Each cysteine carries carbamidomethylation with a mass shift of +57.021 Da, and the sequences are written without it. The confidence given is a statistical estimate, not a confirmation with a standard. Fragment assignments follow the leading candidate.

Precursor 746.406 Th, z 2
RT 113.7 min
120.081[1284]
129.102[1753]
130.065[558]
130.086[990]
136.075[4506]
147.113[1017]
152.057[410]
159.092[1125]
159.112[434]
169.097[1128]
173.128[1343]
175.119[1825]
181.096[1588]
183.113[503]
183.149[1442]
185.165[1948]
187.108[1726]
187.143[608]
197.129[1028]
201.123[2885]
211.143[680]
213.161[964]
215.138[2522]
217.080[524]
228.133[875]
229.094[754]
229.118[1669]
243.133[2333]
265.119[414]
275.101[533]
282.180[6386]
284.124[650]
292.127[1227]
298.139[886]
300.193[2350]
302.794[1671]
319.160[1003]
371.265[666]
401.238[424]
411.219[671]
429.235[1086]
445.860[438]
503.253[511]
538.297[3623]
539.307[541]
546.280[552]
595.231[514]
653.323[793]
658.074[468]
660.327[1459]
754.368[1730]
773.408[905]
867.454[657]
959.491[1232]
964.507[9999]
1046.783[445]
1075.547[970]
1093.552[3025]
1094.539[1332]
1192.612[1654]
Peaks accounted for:
y1	175.119
y4	538.297
y5	653.323
y6	754.368
y7	867.454
y8	964.507
y9	1093.552
y10	1192.612
b2	187.108
b3	300.193
y9-18	1075.547
b2-18	169.097
b3-18	282.180
a2	159.112
SL-28 internal	173.128
SL-18 internal	183.113
PI-28 internal	183.149
LV-28 internal	185.165
IT-28 internal	187.143
IT-18 internal	197.129
SL internal	201.123
PI internal	211.143
LV internal	213.161
IT internal	215.138
TD internal	217.080
VE internal	229.118
SLVE internal	429.235
imm(Y)	136.075
Assignment: VSLVEPITDTVYR - 99%
Mods: none
Formula: C67H110N16O22
Theoretical neutral mass: 1490.7981 Da
Matched intensity: 66%
Backbone bonds with an ion: 9 of 12
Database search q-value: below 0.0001
Protein: FMN reductase (fre, A0A1Z1T0T2)

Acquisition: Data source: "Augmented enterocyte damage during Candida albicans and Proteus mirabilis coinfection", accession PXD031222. Species in the dataset: Candida albicans and Proteus mirabilis HI4320. Sample details: strain: HI4320; medium: KBM cell culture medium; treatment: none (unconditioned medium); time: 5 h. Proteins were proteolysed with trypsin. Instrument of acquisition: Q Exactive HF.